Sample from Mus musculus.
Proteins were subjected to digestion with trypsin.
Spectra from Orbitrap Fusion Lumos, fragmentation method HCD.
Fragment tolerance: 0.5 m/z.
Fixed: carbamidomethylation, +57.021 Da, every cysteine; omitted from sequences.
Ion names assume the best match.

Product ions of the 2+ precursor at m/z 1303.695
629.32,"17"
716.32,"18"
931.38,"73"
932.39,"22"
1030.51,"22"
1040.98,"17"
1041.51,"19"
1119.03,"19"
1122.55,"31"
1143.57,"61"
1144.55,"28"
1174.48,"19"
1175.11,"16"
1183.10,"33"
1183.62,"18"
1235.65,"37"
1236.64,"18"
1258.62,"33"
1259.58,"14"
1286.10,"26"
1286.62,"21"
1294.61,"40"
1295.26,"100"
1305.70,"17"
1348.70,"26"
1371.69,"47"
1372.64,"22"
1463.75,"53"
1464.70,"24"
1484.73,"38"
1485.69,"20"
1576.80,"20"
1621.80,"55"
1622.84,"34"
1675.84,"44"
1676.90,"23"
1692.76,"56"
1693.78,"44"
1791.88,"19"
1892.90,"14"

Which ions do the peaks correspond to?
629.32 y6, 716.32 y7, 931.38 y10, 932.39 y10 13C, 1030.51 y11, 1041.51 y21(2+), 1119.03 y23(2+), 1122.55 b11, 1143.57 y12, 1144.55 y12 13C, 1183.10 y24(2+), 1235.65 b12, 1236.64 b12 13C, 1258.62 y13, 1259.58 y13 13C, 1294.61 parent-18(2+), 1348.70 b13, 1371.69 y14, 1372.64 y14 13C, 1463.75 b14, 1464.70 b14 13C, 1484.73 y15, 1485.69 y15 13C, 1576.80 b15, 1621.80 y16, 1622.84 y16 13C, 1675.84 b16, 1676.90 b16 13C, 1692.76 y17, 1693.78 y17 13C, 1791.88 y18, 1892.90 y19

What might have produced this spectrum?
  LQQGVSTTVAHLLDLVGSASGPGGWR, near certain